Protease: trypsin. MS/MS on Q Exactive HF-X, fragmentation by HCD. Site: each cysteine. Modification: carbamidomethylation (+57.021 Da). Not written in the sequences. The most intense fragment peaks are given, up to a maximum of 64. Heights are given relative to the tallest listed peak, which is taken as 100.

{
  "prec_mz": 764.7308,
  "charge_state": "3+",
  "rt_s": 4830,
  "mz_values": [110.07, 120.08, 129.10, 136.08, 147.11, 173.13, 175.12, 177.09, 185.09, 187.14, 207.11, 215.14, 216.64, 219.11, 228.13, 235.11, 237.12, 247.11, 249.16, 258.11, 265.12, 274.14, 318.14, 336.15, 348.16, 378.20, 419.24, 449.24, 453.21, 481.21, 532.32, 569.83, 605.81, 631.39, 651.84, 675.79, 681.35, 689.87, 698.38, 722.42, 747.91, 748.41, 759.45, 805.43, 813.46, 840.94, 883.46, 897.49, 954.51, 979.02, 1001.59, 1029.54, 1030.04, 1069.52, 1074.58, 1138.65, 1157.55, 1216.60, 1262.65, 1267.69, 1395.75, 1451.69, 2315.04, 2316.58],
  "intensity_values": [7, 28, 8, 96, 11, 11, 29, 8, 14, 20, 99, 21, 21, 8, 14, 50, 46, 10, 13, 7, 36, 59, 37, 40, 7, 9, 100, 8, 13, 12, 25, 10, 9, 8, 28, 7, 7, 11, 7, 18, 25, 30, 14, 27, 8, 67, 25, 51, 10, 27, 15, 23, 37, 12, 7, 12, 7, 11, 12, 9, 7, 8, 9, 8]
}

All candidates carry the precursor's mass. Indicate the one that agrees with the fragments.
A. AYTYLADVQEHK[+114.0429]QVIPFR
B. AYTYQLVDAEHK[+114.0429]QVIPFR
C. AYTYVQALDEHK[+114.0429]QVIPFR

Result: A, AYTYLADVQEHK[+114.0429]QVIPFR. Series b and y, matched ions: 19 for A, 14 for B and 15 for C.

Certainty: 99%
Assignments: 175.12 -> y1 | 419.24 -> y3 | 532.32 -> y4 | 631.39 -> y5 | 759.45 -> y6 | 1001.59 -> y7 | 1138.65 -> y8 | 569.83 -> y8²⁺ | 1267.69 -> y9 | 1395.75 -> y10 | 698.38 -> y10²⁺ | 747.91 -> y11²⁺ | 805.43 -> y12²⁺ | 840.94 -> y13²⁺ | 897.49 -> y14²⁺ | 979.02 -> y15²⁺ | 1029.54 -> y16²⁺ | 235.11 -> b2 | 336.15 -> b3 | 689.87 -> y10-NH3²⁺ | 318.14 -> b3-H2O | 481.21 -> b4-H2O | 207.11 -> a2 | 228.13 -> int(VQ) | 237.12 -> int(YT-CO) | 247.11 -> int(YT-H2O) | 258.11 -> int(QE) | 265.12 -> int(YT) | 378.20 -> int(TYL) | 449.24 -> int(TYLA) | 110.07 -> H immonium | 120.08 -> F immonium | 136.08 -> Y immonium | 748.41 -> y11²⁺+i | 1030.04 -> y16²⁺+i
Likely co-fragmented peptide: TLVFDAPDTNPIAR (2+, m/z 765.40): 215.14 -> b2 | 883.46 -> y8 | 954.51 -> y9 | 1069.52 -> y10 | 1216.60 -> y11